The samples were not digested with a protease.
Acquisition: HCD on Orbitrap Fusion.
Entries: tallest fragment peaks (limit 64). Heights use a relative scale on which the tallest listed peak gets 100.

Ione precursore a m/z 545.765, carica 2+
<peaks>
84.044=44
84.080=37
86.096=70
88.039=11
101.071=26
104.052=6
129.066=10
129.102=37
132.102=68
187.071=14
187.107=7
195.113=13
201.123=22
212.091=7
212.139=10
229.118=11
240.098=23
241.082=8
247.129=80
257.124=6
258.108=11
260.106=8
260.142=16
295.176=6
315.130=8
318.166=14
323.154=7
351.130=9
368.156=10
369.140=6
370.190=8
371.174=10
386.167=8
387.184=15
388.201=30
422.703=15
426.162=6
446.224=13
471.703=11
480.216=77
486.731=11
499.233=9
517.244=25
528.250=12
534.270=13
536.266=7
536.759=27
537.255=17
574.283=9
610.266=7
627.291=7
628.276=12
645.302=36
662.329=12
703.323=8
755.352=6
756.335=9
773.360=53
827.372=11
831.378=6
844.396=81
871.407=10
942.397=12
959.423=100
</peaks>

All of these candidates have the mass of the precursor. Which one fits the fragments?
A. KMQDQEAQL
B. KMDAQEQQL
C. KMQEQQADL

Answer: C, KMQEQQADL. The counts of b and y ions that match are 7 for A, 5 for B and 18 for C.

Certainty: almost certain, 99%
Ion assignments:
84.044: immonium E-H2O
84.080: immonium K-NH3
86.096: immonium L/I
88.039: immonium D
101.071: immonium Q
104.052: immonium M
132.102: y1+
187.071: internal-AD
229.118: y2-H2O+
240.098: internal-QE-H2O
247.129: y2+
257.124: internal-QQ
258.108: internal-QE
260.106: internal-MQ
260.142: b2+
315.130: internal-QAD
318.166: y3+
323.154: b5++
368.156: internal-QEQ-H2O
370.190: b3-H2O+
371.174: b3-NH3+
386.167: internal-QEQ
387.184: b6++
388.201: b3+
422.703: b7++
446.224: y4+
471.703: b8-NH3++
480.216: b8++
499.233: b4-H2O+
517.244: b4+
536.759: precursor-H2O++
537.255: precursor-NH3++
574.283: y5+
627.291: b5-H2O+
628.276: b5-NH3+
645.302: b5+
703.323: y6+
755.352: b6-H2O+
756.335: b6-NH3+
773.360: b6+
827.372: b7-NH3+
831.378: y7+
844.396: b7+
942.397: b8-NH3+
959.423: b8+